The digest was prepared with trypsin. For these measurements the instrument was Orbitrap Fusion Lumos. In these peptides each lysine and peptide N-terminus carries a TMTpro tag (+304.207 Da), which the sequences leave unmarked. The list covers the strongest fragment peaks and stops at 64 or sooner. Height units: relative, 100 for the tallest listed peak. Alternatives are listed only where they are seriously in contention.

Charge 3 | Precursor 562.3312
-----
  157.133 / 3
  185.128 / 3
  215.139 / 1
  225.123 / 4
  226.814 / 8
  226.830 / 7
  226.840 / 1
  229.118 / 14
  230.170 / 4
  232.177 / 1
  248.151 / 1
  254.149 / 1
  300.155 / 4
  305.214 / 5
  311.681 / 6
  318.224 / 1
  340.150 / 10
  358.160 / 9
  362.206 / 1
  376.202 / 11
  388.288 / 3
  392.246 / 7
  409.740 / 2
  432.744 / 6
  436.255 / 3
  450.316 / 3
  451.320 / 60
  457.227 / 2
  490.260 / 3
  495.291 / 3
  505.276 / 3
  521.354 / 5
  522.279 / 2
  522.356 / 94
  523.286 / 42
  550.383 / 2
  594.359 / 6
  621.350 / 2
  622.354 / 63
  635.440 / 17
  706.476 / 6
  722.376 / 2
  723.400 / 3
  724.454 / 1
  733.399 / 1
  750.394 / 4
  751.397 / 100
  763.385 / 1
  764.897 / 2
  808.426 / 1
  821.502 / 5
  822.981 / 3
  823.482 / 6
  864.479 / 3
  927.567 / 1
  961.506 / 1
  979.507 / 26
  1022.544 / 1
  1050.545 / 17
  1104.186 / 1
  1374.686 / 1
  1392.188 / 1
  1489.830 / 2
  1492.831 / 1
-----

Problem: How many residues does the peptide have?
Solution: It has 10 residues.

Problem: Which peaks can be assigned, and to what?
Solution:
  751.397 b4+
  522.356 y2+
  622.354 b3+
  451.320 y1+
  523.286 b2+
  979.507 b6+
  635.440 y3+
  1050.545 b7+
  229.118 internal-VE
  340.150 internal-ELD-H2O
  358.160 internal-ELD
  392.246 b1+
  706.476 y4+
  594.359 a3+
  305.214 intact tag
  821.502 y5+
  300.155 internal-LDA
  864.479 b5+
  157.133 internal-AL-CO
  495.291 a2+
  723.400 a4+
  505.276 b2-H2O+
  185.128 internal-AL
  457.227 internal-VELD
  1022.544 a7+
  961.506 b6-H2O+
  318.224 y3++

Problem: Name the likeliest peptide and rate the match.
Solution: SMVELDALAK
Conf.: very strong, 99%